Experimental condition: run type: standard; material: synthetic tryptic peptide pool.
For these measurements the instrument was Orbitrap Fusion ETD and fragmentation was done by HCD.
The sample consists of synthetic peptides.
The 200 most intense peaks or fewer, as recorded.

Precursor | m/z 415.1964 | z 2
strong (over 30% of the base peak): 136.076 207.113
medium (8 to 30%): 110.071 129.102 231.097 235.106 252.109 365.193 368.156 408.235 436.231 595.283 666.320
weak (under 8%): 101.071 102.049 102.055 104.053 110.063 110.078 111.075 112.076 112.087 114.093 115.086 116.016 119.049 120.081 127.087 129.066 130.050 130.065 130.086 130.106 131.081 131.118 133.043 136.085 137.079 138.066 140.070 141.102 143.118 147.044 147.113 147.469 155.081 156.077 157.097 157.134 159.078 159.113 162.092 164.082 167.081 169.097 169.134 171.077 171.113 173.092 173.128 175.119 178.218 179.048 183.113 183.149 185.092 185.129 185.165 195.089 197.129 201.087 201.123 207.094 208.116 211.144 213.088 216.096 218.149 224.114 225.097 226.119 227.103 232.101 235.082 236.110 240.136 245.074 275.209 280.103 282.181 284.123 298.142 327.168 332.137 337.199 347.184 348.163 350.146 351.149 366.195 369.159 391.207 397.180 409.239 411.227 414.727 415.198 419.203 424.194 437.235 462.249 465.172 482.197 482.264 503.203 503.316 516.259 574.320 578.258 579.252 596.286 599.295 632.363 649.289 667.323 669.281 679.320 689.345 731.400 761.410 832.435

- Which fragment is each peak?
  - imm. H, 110.07
- imm. H isotope, 111.08
- imm. Y, 136.08
- imm. Y isotope, 137.08
- internal AL-CO, 157.13
- internal AL, 185.13
- a2, 207.11
- a2 isotope, 208.12
- y2-H2O, 213.09
- internal NH-CO, 224.11
- y2, 231.10
- y2 isotope, 232.10
- b2, 235.11
- b2 isotope, 236.11
- internal NH, 252.11
- y5++, 298.14
- y3-H2O, 350.15
- y3-H2O isotope, 351.15
- internal LNH, 365.19
- internal LNH isotope, 366.20
- y3, 368.16
- y3 isotope, 369.16
- prec++, 415.20
- internal ALNH, 436.23
- internal ALNH isotope, 437.24
- internal LNHP, 462.25
- y4-NH3, 465.17
- y4, 482.20
- y5-NH3, 578.26
- y5-NH3 isotope, 579.25
- y5, 595.28
- y5 isotope, 596.29
- b5, 599.30
- y6-NH3, 649.29
- y6, 666.32
- y6 isotope, 667.32
- b6-NH3, 679.32

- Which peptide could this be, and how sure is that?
  YALNHPD - confident, 99%

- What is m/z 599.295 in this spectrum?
  The ion at m/z 599.295 is b5, corresponding to the first 5 residues (YALNH), charge 1+.

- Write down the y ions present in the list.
  y2, y3, y4, y5 and y6.

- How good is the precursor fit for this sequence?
  Theoretical m/z 415.1956; mass error +2.0 ppm.